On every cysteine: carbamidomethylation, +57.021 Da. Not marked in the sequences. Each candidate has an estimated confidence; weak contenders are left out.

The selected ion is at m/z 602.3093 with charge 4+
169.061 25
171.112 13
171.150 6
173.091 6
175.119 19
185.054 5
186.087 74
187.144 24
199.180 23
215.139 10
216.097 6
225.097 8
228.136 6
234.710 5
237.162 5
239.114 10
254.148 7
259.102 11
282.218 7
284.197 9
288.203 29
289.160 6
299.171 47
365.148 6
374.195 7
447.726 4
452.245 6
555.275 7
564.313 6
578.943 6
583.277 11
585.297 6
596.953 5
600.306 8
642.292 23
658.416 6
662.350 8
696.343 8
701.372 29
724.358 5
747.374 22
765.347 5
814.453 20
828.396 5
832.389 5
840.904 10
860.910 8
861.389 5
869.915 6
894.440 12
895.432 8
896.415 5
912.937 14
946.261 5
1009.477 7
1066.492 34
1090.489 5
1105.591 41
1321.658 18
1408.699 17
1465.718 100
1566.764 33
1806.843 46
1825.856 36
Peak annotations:
| m/z | ion |
|---|---|
| 175.119 | y1 |
| 288.203 | y2 |
| 564.313 | y4 |
| 701.372 | y5 |
| 814.453 | y6 |
| 1105.591 | y9 |
| 1321.658 | y11 |
| 1408.699 | y12 |
| 1465.718 | y13 |
| 1566.764 | y14 |
| 840.904 | y15^2 |
| 912.937 | y17^2 |
| 186.087 | b2 |
| 299.171 | b3 |
| 696.343 | y12-NH3^2 |
| 724.358 | y13-H2O^2 |
| 832.389 | y15-NH3^2 |
| 860.910 | y16-NH3^2 |
| 1806.843 | y17-H2O |
| 169.061 | b2-NH3 |
| 452.245 | b5-NH3 |
| 171.112 | IG internal |
| 216.097 | NT internal |
| 259.102 | SGN internal |
| 284.197 | LIG internal |
Top hit: GQLIGLSGNTGSSEGPHLHFEIR
Conf.: 99%
Could also be: none close
Modified residues: none
Molecular formula: C104H164N32O34
Monoisotopic mass: 2405.2088 Da
Error: -0.3 ppm
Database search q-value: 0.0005
Organism: Flavobacterium johnsoniae
Order taken from the database: G1-Q2, I4-L6, S7-G8, S13-E14, G15-H17, F20-E21

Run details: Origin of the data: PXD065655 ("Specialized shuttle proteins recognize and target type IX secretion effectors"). Species sampled: Flavobacterium johnsoniae. Sample conditions: strain: CJ1827 (streptomycin-resistant derivative of ATCC 17061); material: cell lysate; medium: Casitone Yeast Extract (CYE); extract: anti-GFP co-immunoprecipitation after DSSO cross-linking. Proteolysis: trypsin. The data come from Q Exactive Plus. Note that fragments of known charge are reported as if singly charged.